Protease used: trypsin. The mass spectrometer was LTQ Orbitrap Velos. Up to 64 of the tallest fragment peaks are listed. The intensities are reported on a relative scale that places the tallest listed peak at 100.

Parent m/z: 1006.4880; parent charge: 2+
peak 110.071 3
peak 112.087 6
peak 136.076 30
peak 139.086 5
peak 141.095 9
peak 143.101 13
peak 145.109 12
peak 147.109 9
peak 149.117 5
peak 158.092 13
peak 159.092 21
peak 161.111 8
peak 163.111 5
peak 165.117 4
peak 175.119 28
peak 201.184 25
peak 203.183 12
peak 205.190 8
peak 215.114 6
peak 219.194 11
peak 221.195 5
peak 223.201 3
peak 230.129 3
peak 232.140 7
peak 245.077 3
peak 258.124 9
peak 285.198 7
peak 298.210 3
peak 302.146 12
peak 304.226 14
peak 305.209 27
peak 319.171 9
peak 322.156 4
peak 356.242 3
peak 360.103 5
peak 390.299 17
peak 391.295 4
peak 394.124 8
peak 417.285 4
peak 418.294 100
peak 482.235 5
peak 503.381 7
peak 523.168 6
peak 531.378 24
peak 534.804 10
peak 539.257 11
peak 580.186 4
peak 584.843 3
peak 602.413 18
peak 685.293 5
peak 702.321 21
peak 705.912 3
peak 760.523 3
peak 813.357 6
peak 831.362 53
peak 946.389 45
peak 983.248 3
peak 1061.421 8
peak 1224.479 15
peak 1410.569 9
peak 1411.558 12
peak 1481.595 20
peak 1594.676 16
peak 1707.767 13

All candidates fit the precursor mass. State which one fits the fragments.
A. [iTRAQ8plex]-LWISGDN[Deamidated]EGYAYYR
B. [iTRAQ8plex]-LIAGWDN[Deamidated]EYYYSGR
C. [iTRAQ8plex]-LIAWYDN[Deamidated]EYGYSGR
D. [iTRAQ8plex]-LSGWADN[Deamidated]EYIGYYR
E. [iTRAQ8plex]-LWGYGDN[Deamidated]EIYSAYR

Answer: C

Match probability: 99%
Fragment annotation:
- 175.12: y1
- 232.14: y2
- 319.17: y3
- 482.24: y4
- 539.26: y5
- 702.32: y6
- 831.36: y7
- 946.39: y8
- 1061.42: y9
- 1224.48: y10
- 1410.57: y11
- 1481.60: y12
- 1594.68: y13
- 418.29: b1
- 531.38: b2
- 602.41: b3
- 158.09: y1-NH3
- 215.11: y2-NH3
- 302.15: y3-NH3
- 685.29: y6-NH3
- 813.36: y7-H2O
- 390.30: a1
- 503.38: a2
- 230.13: AW-CO internal
- 245.08: N[Deamidated]E internal
- 258.12: AW internal
- 360.10: DN[Deamidated]E internal
- 394.12: YDN[Deamidated] internal
- 523.17: YDN[Deamidated]E internal
- 112.09: R-NH3 immonium
- 136.08: Y immonium
- 159.09: W immonium